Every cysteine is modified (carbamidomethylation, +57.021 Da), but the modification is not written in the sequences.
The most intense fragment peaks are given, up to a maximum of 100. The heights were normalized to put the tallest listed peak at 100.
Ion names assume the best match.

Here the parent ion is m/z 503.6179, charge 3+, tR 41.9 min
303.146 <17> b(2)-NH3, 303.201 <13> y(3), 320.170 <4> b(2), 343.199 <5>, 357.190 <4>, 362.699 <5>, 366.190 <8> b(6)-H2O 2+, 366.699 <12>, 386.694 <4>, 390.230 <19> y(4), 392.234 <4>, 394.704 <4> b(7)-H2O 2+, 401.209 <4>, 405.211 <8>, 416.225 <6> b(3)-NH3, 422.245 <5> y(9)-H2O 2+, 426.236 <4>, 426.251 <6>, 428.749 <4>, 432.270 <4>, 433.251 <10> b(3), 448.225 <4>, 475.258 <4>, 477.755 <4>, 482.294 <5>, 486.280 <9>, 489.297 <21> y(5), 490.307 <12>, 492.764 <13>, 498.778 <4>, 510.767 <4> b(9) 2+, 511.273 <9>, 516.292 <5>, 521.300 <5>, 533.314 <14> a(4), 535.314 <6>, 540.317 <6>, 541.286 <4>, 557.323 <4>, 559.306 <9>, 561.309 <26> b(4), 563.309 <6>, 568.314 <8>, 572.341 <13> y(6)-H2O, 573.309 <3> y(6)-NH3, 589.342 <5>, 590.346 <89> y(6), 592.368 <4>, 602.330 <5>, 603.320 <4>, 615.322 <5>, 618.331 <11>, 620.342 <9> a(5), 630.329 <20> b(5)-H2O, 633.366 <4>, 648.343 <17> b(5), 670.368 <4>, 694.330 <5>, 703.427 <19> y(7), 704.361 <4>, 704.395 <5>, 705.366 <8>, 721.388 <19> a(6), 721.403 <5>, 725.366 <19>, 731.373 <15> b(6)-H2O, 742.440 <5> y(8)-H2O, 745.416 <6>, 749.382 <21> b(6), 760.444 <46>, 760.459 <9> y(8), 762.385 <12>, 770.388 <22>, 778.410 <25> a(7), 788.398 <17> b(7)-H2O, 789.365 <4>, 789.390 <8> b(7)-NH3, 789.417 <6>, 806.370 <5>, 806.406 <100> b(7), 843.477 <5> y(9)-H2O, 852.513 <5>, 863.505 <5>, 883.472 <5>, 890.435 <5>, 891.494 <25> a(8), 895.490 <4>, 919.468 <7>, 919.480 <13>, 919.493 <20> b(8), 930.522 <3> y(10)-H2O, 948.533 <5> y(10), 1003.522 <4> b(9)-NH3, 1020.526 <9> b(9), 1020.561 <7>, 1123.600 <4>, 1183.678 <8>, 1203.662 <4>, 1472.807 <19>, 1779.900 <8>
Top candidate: YRIQSTGITVSVGK (confidence 99%)
Mods: none; Chemical formula: C66H113N19O21; Calculated monoisotopic mass: 1507.8358 Da; Mass error: -2.6 ppm; Matched intensity: 57%; Backbone bonds with an ion: 10 of 13; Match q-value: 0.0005; From protein: Collagen-like protein (A0A8K1SSP5)

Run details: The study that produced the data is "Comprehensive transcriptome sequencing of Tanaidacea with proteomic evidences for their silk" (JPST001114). Origin (species): Zeuxo ezoensis. Digest: trypsin. Data were collected on timsTOF Pro.